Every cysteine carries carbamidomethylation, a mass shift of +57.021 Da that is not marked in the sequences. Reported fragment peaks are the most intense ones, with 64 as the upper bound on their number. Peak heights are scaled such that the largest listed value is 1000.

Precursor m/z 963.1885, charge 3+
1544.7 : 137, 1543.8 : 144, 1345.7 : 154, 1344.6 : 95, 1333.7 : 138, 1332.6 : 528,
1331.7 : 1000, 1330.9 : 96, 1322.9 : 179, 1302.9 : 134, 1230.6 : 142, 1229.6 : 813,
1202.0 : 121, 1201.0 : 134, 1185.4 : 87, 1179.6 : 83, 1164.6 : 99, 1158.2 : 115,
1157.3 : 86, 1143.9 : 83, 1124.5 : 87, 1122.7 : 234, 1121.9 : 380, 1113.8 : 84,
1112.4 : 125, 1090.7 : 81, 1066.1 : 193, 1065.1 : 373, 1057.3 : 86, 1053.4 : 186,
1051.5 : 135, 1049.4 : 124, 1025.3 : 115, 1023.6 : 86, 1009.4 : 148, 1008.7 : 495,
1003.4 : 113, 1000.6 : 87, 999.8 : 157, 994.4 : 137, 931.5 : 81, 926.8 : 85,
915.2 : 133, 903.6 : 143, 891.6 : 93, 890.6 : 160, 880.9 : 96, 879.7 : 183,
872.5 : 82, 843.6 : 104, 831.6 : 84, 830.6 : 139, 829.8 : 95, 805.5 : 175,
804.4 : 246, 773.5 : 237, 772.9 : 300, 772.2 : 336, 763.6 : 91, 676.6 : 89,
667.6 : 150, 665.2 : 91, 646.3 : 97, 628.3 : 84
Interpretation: IIGFGSALLEEVDPNPANFVGAGIIHTK(+8.01)
ID confidence: 99%
Chemical formula: C126[13C]6H207N31[15N]2O39
Calculated monoisotopic mass: 2886.5371 Da
Bonds covered: 12 of 27
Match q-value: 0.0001
Protein: AP-2 complex subunit alpha-2 (AP2A2, O94973)
Position in protein: 870-897
Measured neutral mass: 2886.544 Da
Identified fragments: {"628.3": "b7-H2O+", "646.3": "b7+", "772.2": "y15++ or y22+++", "804.4": "y8+", "829.8": "y16++", "872.5": "b9+", "879.7": "y17++", "903.6": "y9+", "1008.7": "y19++", "1065.1": "y20++", "1121.9": "y21++", "1157.3": "y22++", "1164.6": "y11+", "1201.0": "y23++", "1229.6": "b12+ or y24++", "1302.9": "y25++", "1344.6": "b13+", "1543.8": "y15+", "1544.7": "y15+ M+1"}

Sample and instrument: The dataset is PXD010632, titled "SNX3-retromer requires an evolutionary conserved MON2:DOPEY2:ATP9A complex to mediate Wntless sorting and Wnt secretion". Origin (species): Homo sapiens. Protein digestion was performed with trypsin. Setup: LTQ Orbitrap Velos, CID. Low-resolution MS/MS; allow 0.5 m/z on fragment masses.